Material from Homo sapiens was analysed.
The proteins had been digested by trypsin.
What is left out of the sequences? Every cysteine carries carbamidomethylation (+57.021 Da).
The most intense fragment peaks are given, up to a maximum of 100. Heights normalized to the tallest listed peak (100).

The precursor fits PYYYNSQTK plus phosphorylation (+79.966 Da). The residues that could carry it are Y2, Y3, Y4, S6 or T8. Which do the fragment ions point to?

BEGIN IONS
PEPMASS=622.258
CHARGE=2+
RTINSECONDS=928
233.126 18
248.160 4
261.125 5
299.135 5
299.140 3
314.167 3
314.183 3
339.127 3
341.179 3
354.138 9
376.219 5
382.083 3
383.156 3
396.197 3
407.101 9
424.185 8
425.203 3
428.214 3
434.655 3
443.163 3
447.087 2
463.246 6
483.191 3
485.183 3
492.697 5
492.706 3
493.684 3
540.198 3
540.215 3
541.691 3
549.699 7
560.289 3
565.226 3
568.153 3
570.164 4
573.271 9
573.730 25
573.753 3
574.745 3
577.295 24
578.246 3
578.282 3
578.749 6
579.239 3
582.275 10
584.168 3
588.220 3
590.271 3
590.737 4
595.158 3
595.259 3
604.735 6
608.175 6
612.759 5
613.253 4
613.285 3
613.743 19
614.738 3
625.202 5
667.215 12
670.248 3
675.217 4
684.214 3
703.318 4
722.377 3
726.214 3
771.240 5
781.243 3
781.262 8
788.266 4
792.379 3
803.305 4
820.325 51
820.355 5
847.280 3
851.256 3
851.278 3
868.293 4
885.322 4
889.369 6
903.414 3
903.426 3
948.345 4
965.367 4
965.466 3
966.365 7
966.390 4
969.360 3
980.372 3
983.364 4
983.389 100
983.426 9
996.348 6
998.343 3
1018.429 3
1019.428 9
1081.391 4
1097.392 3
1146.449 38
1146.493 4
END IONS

It sits on Y4: PYYY(+79.97)NSQTK. Evidence: b3 at 424.185 and y6 at 820.325. Fits Y4. Does not fit Y3. The evidence from b3 at 424.185, y6 at 820.325 and y7 at 983.389 fits Y4 and not Y2. With the modification on Y4 there is a fit to y5 at 577.295, b4 at 667.215 and b5 at 781.262; with it on S6 there is not.

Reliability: 99%
Ion assignments: 233.126: a2; 248.160: y2; 261.125: b2; 376.219: y3; 396.197: a3; 407.101: internal YY(+79.97); 424.185: b3; 463.246: y4; 483.191: y7-H2O 2+; 570.164: internal YYY(+79.97); 573.271: p-H3PO4 2+; 573.730: y8 2+; 577.295: y5; 608.175: internal YY(+79.97)NS; 613.253: p-H2O 2+; 613.743: p-NH3 2+; 667.215: b4; 781.262: b5; 803.305: y6-NH3; 820.325: y6; 851.256: b6-NH3; 868.293: b6; 965.367: y7-H2O; 966.365: y7-NH3; 983.389: y7; 996.348: b7; 1097.392: b8; 1146.449: y8